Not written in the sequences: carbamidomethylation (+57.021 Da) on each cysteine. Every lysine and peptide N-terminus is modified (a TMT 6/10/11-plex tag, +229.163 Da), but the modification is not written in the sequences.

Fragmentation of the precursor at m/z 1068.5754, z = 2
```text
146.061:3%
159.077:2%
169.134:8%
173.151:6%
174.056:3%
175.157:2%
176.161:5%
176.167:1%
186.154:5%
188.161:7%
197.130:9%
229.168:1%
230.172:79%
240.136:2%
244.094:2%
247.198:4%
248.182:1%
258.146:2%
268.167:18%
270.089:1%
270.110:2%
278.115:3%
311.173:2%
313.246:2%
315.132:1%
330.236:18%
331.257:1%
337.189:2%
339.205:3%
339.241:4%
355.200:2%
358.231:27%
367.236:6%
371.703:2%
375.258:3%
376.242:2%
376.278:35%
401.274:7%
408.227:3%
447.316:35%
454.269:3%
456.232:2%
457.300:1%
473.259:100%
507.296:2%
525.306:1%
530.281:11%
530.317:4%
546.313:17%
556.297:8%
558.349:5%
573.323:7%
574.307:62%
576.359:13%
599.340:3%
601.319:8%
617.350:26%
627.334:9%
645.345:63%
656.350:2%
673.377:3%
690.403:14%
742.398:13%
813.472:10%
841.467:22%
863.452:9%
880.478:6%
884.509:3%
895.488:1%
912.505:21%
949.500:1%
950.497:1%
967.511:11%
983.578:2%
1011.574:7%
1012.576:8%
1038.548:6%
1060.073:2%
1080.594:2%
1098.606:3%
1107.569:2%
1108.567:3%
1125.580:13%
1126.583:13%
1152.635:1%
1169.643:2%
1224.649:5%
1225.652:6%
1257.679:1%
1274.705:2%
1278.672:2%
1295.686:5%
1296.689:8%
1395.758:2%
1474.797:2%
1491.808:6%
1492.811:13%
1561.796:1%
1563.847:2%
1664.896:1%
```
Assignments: y1 +K (376.278), y2 +A (447.316), y3 +E (576.359), y4 +N (690.403), y5 +W(kyn) (880.478), y6 +S (967.511), y7 +A (1038.548), y8 +S (1125.580), y9 +V (1224.649), y10 +A (1295.686), y12 +PV (1491.808), b1 +Q (358.231), b2 +D (473.259), b3 +T (574.307), b4 +A (645.345), b5 +P (742.398), b6 +V (841.467), b7 +A (912.505), b8 +V (1011.574), b9 +S (1098.606), b10 +A (1169.643), y3-H2O (558.349), y4-NH3 (673.377), y5-NH3 (863.452), y6-H2O (949.500), y8-H2O (1107.569), y10-NH3 (1278.672), b2-NH3 (456.232), b3-H2O (556.297), b4-H2O (627.334), b9-H2O (1080.594), a1 (330.236), a3 (546.313), a4 (617.350), a6 (813.472), a7 (884.509), a8 (983.578), parent-NH3^2 (1060.073), int. SA (159.077), int. PV-CO (169.134), int. PV (197.130), int. AVS-H2O (240.136), int. NE (244.094), int. AVS (258.146), int. APV (268.167), int. SW(kyn) (278.115), int. NEA (315.132), int. APVA (339.205), int. PVAV (367.236), int. PVAVS (454.269), int. PVAVSA (525.306), cleaved tag (230.172), y6-H2O 13C (950.497), b8 13C (1012.576), y8 13C (1126.583), y9 13C (1225.652), y10 13C (1296.689)
Peptide call: QDTAPVAVSASW(kyn)NEAK (90%)
Modified residues: oxidation to kynurenine on W12
Chemical formula: C87[13C]8H152N22[15N]2O31
Error: +4.6 ppm
Explained intensity: 84%
Cleavages seen: 15 of 15
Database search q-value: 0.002
Source protein: Putative cell wall binding repeat 2-containing protein (Dhaf_4483, B8FWI6)
Location: 343-358
Protein's organism: Desulfitobacterium hafniense
Measured neutral mass: 2135.136 Da

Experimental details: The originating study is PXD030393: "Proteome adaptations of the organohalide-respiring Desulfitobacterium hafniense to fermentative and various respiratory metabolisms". The material is from Desulfitobacterium hafniense DCB-2. For digestion, trypsin was used. Fragmentation was carried out by HCD, with Orbitrap Fusion Lumos as the instrument.